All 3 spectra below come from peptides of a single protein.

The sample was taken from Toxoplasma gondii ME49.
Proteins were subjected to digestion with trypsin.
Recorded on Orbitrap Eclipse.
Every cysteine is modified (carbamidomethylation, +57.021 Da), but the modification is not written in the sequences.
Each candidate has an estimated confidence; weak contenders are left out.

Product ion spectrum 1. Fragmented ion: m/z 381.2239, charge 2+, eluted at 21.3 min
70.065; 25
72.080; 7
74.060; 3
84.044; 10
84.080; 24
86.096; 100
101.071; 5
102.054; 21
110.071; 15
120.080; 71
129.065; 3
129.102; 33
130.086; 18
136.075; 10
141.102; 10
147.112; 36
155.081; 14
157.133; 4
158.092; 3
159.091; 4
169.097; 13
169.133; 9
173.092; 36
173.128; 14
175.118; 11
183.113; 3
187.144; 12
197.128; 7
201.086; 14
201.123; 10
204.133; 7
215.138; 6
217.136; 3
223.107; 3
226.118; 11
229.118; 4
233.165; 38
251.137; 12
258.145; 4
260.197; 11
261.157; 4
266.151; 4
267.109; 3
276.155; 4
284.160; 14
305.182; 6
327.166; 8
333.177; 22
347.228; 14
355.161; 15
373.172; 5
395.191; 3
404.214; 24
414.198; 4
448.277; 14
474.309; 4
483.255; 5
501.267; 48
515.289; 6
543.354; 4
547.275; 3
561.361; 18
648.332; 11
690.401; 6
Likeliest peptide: AELTSLK
P(correct): 0.99
Assignments:
70.065; 25 (?)
72.080; 7 (?)
74.060; 3 (imm(T))
84.044; 10 (imm(E-H2O))
84.080; 24 (imm(K-NH3))
86.096; 100 (imm(L/I))
101.071; 5 (?)
102.054; 21 (imm(E))
110.071; 15 (?)
120.080; 71 (?)
129.065; 3 (?)
129.102; 33 (y1-H2O)
130.086; 18 (y1-NH3)
136.075; 10 (?)
141.102; 10 (?)
147.112; 36 (y1)
155.081; 14 (?)
157.133; 4 (?)
158.092; 3 (?)
159.091; 4 (?)
169.097; 13 (?)
169.133; 9 (?)
173.092; 36 (a2)
173.128; 14 (?)
175.118; 11 (?)
183.113; 3 (?)
187.144; 12 (?)
197.128; 7 (?)
201.086; 14 (b2)
201.123; 10 (?)
204.133; 7 (?)
215.138; 6 (?)
217.136; 3 (?)
223.107; 3 (?)
226.118; 11 (?)
229.118; 4 (?)
233.165; 38 (?)
251.137; 12 (?)
258.145; 4 (?)
260.197; 11 (y2)
261.157; 4 (?)
266.151; 4 (?)
267.109; 3 (?)
276.155; 4 (?)
284.160; 14 (?)
305.182; 6 (?)
327.166; 8 (?)
333.177; 22 (?)
347.228; 14 (y3)
355.161; 15 (?)
373.172; 5 (?)
395.191; 3 (?)
404.214; 24 (?)
414.198; 4 (?)
448.277; 14 (y4)
474.309; 4 (?)
483.255; 5 (?)
501.267; 48 (?)
515.289; 6 (?)
543.354; 4 (y5-H2O)
547.275; 3 (?)
561.361; 18 (y5)
648.332; 11 (?)
690.401; 6 (y6)
Probably mixed in: LFPAGEK (2+), giving b2 (261.157) | y2 (276.155) | y3 (333.177) | y4 (404.214) | y5 (501.267) | y6 (648.332)

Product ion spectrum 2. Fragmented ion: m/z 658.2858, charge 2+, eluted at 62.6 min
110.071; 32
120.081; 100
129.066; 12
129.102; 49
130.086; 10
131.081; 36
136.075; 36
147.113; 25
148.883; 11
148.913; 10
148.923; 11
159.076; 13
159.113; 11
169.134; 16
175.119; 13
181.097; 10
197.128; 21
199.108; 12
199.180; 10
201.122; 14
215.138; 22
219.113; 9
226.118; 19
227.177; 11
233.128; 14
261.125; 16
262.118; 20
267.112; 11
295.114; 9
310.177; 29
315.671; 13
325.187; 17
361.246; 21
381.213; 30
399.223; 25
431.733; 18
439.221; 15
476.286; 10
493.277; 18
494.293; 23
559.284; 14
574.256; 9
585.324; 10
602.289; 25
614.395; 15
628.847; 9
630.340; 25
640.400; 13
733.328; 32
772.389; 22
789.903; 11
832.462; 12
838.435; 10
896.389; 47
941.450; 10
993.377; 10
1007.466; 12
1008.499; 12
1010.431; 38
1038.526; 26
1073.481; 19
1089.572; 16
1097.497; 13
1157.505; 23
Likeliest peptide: SAFNYMYEYK
P(correct): 0.99
Assignments:
110.071; 32 (?)
120.081; 100 (imm(F))
129.066; 12 (?)
129.102; 49 (y1-H2O)
130.086; 10 (y1-NH3)
131.081; 36 (a2)
136.075; 36 (imm(Y))
147.113; 25 (y1)
148.883; 11 (?)
148.913; 10 (?)
148.923; 11 (?)
159.076; 13 (b2)
159.113; 11 (?)
169.134; 16 (?)
175.119; 13 (?)
181.097; 10 (?)
197.128; 21 (?)
199.108; 12 (?)
199.180; 10 (?)
201.122; 14 (?)
215.138; 22 (?)
219.113; 9 (?)
226.118; 19 (?)
227.177; 11 (?)
233.128; 14 (?)
261.125; 16 (?)
262.118; 20 (?)
267.112; 11 (?)
295.114; 9 (?)
310.177; 29 (y2)
315.671; 13 (?)
325.187; 17 (?)
361.246; 21 (?)
381.213; 30 (?)
399.223; 25 (?)
431.733; 18 (?)
439.221; 15 (y3)
476.286; 10 (?)
493.277; 18 (?)
494.293; 23 (?)
559.284; 14 (?)
574.256; 9 (?)
585.324; 10 (?)
602.289; 25 (y4)
614.395; 15 (?)
628.847; 9 (?)
630.340; 25 (?)
640.400; 13 (?)
733.328; 32 (y5)
772.389; 22 (?)
789.903; 11 (?)
832.462; 12 (?)
838.435; 10 (?)
896.389; 47 (y6)
941.450; 10 (?)
993.377; 10 (?)
1007.466; 12 (?)
1008.499; 12 (?)
1010.431; 38 (y7)
1038.526; 26 (?)
1073.481; 19 (?)
1089.572; 16 (?)
1097.497; 13 (?)
1157.505; 23 (y8)

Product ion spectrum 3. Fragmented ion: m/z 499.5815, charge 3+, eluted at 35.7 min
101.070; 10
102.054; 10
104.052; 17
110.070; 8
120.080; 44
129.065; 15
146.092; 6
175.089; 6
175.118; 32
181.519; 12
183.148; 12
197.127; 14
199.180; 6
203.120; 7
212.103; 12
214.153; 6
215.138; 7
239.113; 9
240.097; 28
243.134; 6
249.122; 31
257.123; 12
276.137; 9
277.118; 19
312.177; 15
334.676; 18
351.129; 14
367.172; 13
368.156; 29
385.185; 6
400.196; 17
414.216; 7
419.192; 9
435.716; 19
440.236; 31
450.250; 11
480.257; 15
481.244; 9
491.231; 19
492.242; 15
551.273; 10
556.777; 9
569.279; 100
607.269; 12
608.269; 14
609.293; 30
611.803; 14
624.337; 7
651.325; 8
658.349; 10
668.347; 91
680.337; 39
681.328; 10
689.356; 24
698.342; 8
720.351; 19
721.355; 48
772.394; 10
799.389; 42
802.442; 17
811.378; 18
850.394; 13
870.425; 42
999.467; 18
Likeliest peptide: QQQLEAMVEQHR
P(correct): 0.99
Assignments:
101.070; 10 (a1)
102.054; 10 (imm(E))
104.052; 17 (imm(M))
110.070; 8 (imm(H))
120.080; 44 (?)
129.065; 15 (?)
146.092; 6 (?)
175.089; 6 (?)
175.118; 32 (y1)
181.519; 12 (?)
183.148; 12 (?)
197.127; 14 (?)
199.180; 6 (?)
203.120; 7 (?)
212.103; 12 (?)
214.153; 6 (?)
215.138; 7 (internal-LE-CO)
239.113; 9 (b2-H2O)
240.097; 28 (b2-NH3)
243.134; 6 (internal-LE)
249.122; 31 (?)
257.123; 12 (b2)
276.137; 9 (y4-H2O++)
277.118; 19 (?)
312.177; 15 (y2)
334.676; 18 (y5++)
351.129; 14 (?)
367.172; 13 (b3-H2O)
368.156; 29 (b3-NH3)
385.185; 6 (b3)
400.196; 17 (y6++)
414.216; 7 (?)
419.192; 9 (?)
435.716; 19 (y7++)
440.236; 31 (y3)
450.250; 11 (?)
480.257; 15 (b4-H2O)
481.244; 9 (b4-NH3)
491.231; 19 (y8-H2O++)
492.242; 15 (?)
551.273; 10 (y4-H2O)
556.777; 9 (y9++)
569.279; 100 (y4)
607.269; 12 (?)
608.269; 14 (?)
609.293; 30 (b5-H2O)
611.803; 14 (y10-H2O++)
624.337; 7 (?)
651.325; 8 (y5-NH3)
658.349; 10 (?)
668.347; 91 (y5)
680.337; 39 (b6-H2O)
681.328; 10 (?)
689.356; 24 (?)
698.342; 8 (b6)
720.351; 19 (?)
721.355; 48 (?)
772.394; 10 (?)
799.389; 42 (y6)
802.442; 17 (?)
811.378; 18 (b7-H2O)
850.394; 13 (?)
870.425; 42 (y7)
999.467; 18 (y8)

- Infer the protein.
  Uncharacterized protein (TGME49_237180, S8ET73).

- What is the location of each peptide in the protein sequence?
  SAFNYMYEYK (54-63), QQQLEAMVEQHR (110-121), AELTSLK (132-138).

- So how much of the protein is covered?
  The covered part amounts to 29 of 255 residues (11%).